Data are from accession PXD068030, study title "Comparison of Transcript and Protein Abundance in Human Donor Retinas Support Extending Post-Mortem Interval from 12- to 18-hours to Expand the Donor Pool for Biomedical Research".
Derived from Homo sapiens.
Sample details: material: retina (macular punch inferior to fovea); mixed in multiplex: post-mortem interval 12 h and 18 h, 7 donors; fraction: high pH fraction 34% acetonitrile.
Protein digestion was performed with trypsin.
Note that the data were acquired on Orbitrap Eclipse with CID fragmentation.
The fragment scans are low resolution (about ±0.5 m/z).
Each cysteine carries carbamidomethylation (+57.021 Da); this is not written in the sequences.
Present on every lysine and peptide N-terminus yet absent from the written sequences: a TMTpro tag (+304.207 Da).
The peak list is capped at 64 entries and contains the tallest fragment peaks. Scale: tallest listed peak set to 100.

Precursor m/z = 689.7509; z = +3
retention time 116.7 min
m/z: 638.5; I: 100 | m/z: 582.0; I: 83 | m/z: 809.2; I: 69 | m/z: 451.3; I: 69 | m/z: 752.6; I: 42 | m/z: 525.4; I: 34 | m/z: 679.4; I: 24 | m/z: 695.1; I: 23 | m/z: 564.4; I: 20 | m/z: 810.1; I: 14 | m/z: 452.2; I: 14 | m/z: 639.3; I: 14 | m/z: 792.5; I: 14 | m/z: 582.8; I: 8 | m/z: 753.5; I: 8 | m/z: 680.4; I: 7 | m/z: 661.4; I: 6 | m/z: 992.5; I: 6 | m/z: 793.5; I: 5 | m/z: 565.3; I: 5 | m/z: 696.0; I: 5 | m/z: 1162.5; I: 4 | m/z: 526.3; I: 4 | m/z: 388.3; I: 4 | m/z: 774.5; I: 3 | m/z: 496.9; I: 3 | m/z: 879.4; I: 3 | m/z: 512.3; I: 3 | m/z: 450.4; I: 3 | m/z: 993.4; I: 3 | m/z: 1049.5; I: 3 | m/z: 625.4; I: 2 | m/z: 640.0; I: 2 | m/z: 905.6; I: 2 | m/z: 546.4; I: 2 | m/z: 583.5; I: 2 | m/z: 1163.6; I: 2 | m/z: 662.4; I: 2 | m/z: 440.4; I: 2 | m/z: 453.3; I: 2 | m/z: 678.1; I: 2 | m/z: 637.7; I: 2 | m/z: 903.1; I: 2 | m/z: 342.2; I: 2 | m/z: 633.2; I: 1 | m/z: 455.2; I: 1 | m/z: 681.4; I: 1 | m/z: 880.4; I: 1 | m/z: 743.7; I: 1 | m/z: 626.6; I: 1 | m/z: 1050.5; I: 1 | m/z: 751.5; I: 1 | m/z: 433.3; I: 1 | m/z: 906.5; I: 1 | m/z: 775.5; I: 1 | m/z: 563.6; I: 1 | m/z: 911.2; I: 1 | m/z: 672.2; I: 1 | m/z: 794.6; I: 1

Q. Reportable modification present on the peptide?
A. None.

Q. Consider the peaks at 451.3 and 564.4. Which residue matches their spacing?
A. The gap comes to 113.1. The residue that fits is leucine or isoleucine (L/I), residue mass 113.1.

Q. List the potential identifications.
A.
#1 TECALLGLLLDLK, 0.99

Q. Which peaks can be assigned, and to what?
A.
y1	451.3
y1 13C	452.2
b6++	496.9
b7++	525.4
y2-H2O	546.4
y2	564.4
y2 13C	565.3
b8++	582.0
b9++	638.5
y3-H2O	661.4
y3-H2O 13C	662.4
y3	679.4
y3 13C	680.4
b10++	695.1
b11++	752.6
y4-H2O	774.5
y4-H2O 13C	775.5
y4	792.5
y4 13C	793.5
b12++	809.2
b5	879.4
b5 13C	880.4
y5	905.6
y5 13C	906.5
b6	992.5
b6 13C	993.4
b7	1049.5
b7 13C	1050.5
b8	1162.5
b8 13C	1163.6